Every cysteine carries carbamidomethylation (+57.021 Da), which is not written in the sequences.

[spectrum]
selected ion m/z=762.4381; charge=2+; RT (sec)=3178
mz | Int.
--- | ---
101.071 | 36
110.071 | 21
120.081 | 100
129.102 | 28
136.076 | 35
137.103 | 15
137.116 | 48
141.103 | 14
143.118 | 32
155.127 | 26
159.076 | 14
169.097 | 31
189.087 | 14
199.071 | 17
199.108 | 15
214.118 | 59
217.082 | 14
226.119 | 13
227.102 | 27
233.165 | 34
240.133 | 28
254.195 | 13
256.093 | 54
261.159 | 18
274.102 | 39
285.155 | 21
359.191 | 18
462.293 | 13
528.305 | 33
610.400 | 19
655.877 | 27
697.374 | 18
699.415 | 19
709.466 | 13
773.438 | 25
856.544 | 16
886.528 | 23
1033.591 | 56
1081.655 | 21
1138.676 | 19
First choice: VNATGPQFVSGVIVK(+8) (high)
Modified residues: a heavy SILAC label on K15 | Formula: C63[13C]6H114N16[15N]2O20 | Protein: La-related protein 7 (LARP7, Q4G0J3) | Stretches of unproven order: V1-N2, P6-Q7, S10-I13
Annotation:
101.071,imm. Q
120.081,imm. F
137.116,y1-H2O
155.127,y1
214.118,b2
254.195,y2
285.155,b3
610.400,y6
655.877,y13(2+)
709.466,y7
856.544,y8
1081.655,y10
1138.676,y11

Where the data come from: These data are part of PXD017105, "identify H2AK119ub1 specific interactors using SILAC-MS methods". The sample under study is from Homo sapiens. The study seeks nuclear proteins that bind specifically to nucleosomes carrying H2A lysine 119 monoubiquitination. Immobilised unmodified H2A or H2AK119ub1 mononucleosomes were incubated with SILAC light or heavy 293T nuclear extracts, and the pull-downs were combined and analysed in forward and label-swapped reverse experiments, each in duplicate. Conditions of this sample: strain: HEK293T; material: nuclear extract pull-down; extract: mononucleosome pull-down, in-gel digest; bait: H2AK119ub1 mononucleosome and unmodified H2A mononucleosome mixed. Proteins were digested with trypsin. Recorded with HCD fragmentation (instrument: Q Exactive).